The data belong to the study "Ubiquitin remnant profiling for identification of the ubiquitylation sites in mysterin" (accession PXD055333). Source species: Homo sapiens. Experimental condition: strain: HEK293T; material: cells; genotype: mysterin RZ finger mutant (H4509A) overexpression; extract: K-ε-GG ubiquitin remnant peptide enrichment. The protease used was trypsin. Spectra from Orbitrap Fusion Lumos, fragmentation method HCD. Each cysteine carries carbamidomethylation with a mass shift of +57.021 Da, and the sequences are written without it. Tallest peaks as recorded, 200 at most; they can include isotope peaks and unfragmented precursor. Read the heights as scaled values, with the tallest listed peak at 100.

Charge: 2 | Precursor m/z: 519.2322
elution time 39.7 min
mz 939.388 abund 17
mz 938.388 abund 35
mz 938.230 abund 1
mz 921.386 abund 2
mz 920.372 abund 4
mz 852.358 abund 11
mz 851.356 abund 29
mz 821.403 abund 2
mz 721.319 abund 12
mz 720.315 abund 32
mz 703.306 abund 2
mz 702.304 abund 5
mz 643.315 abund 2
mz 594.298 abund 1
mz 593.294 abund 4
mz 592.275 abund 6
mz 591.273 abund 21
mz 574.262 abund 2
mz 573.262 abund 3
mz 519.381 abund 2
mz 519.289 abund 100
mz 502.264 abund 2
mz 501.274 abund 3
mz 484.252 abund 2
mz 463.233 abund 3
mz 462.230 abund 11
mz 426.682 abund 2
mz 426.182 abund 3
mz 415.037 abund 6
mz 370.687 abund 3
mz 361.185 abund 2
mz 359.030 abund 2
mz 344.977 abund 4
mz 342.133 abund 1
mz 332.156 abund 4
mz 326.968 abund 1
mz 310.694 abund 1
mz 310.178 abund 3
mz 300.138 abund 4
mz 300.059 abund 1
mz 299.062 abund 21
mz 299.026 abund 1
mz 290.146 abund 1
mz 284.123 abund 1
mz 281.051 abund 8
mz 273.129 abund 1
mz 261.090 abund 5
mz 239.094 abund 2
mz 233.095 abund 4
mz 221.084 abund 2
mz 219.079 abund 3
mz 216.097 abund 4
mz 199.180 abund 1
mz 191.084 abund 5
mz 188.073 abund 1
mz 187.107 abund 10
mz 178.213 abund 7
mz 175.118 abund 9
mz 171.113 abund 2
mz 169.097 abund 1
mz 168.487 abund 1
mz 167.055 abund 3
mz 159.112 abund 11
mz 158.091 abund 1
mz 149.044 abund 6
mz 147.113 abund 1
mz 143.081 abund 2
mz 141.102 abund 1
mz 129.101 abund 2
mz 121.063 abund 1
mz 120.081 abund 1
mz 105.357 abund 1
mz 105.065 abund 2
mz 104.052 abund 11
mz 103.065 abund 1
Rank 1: VSMEETADR - 0.99
Modified residues: none | Calculated mass: 1036.4495 Da | Bonds covered: 8 of 8 | Protein match: E3 ubiquitin-protein ligase RNF213 (RNF213, Q63HN8) | Location: 2547-2555 | Taxon: Homo sapiens | Order taken from the database: none
Interpreted peaks:
m/z 938.388: y8
m/z 720.315: y6
m/z 851.356: y7
m/z 591.273: y5
m/z 939.388: y8 M+1
m/z 721.319: y6 M+1
m/z 159.112: a2
m/z 852.358: y7 M+1
m/z 462.230: y4
m/z 104.052: imm M
m/z 187.107: b2
m/z 175.118: y1
m/z 592.275: y5 M+1
m/z 261.090: internal ME
m/z 702.304: y6-H2O
m/z 191.084: internal SM-CO
m/z 920.372: y8-H2O
m/z 300.138: b3-H2O
m/z 233.095: internal ME-CO
m/z 426.182: y7++
m/z 463.233: y4 M+1
m/z 219.079: internal SM
m/z 573.262: y5-H2O
m/z 426.682: y7++ M+1
m/z 361.185: y3
m/z 703.306: y6-H2O M+1
m/z 574.262: y5-H2O M+1
m/z 290.146: y2
m/z 158.091: y1-NH3
m/z 169.097: b2-H2O